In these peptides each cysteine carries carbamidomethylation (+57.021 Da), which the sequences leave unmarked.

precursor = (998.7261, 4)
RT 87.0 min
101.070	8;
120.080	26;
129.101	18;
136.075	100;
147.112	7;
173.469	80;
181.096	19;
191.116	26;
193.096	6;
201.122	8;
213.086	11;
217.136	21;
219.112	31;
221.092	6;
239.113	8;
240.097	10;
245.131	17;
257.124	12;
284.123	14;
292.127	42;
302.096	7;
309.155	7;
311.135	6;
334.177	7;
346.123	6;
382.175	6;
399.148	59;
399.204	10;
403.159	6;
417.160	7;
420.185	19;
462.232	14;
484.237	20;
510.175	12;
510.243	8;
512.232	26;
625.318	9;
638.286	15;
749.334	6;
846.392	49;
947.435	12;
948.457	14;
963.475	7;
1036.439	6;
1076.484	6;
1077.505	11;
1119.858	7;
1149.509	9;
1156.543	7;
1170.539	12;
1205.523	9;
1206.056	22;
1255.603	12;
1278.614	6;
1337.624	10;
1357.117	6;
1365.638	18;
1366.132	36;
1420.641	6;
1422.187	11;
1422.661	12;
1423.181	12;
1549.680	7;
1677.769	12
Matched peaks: {"136.075": "immonium Y", "399.148": "int PDAD", "846.392": "y7", "292.127": "int YQ", "1366.132": "y24 2+ M+1", "219.112": "b2", "512.232": "int PDADI", "191.116": "a2", "120.080": "immonium F", "1206.056": "y21 2+", "420.185": "int YQQ", "129.101": "y1-H2O", "1365.638": "y24 2+", "638.286": "b5", "284.123": "int PDA", "462.232": "y3", "948.457": "y25 3+", "1255.603": "y22 2+", "947.435": "y8", "1677.769": "y14", "1170.539": "y20 2+", "257.124": "int QQ", "1422.187": "y25 2+", "213.086": "int PD", "1149.509": "b10", "625.318": "int PDADII", "1205.523": "y10", "101.070": "immonium Q", "510.243": "b4", "147.112": "y1", "417.160": "int ASEE", "1549.680": "y13", "302.096": "int DAD", "221.092": "int GY", "1076.484": "y9", "346.123": "int SEE", "1420.641": "y12", "1357.117": "y24-NH3 2+", "193.096": "int GY-CO", "749.334": "y6", "1036.439": "b9", "382.175": "b3", "311.135": "int FY"}
First choice: AFYQQPDADIIGYVASEEAFVKESKEETPGTEWEK, firm, 99%
Modified residues: none
Cleavages seen: 20 of 34
Protein: Clathrin light chain B (CLTB, P09497)
Species: Homo sapiens
Precursor neutral mass: 3990.875 Da

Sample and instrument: The sample was sourced from Homo sapiens. Sample conditions: material: brain, frontal cortex; hemisphere: right; extract: TiO2 phosphopeptide enrichment. Protein cleavage by trypsin. MS instrument: Orbitrap Fusion | fragmentation: HCD.